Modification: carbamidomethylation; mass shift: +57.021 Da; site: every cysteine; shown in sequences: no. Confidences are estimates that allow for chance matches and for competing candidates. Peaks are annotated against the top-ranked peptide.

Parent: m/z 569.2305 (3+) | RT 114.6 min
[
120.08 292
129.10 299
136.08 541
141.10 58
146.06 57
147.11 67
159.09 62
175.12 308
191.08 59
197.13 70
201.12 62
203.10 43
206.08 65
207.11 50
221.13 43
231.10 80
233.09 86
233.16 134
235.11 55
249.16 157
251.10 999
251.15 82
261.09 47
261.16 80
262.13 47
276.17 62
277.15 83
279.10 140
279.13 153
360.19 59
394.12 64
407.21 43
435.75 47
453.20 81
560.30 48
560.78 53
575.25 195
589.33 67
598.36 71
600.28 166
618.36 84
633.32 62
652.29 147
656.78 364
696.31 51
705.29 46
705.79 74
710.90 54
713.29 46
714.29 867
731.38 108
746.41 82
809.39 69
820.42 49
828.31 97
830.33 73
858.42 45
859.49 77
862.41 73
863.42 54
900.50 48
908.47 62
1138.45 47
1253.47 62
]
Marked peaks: 251.10 [a2], 714.29 [y10++], 136.08 [Imm-Y], 656.78 [y9++], 175.12 [y1], 120.08 [Imm-F], 575.25 [y8++], 600.28 [y4], 279.10 [b2], 453.20 [y3], 705.79 [y10-H2O++ 13C], 830.33 [y6], 394.12 [b3], 1253.47 [b9], 261.09 [b2-H2O], 705.29 [y10-H2O++]
Top hit: DYDYYRDDFYDR
Confidence: confident, 99%
Other possibilities: none found
Elemental formula: C77H96N18O27
Calculated monoisotopic mass: 1704.6692 Da
Explained intensity: 55%
Bonds covered: 7 of 11
Source protein: RNA-binding protein Raly (RALY, Q9UKM9)
Organism: Homo sapiens
Observed mass: 1704.670 Da

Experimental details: Material from Homo sapiens was analysed. Sample conditions: strain: K562; treatment: none (nuclear proteome); extract: nuclear extract, FASP digest; method: label-free, UPS2 spike-in. Precursor fragmentation: HCD.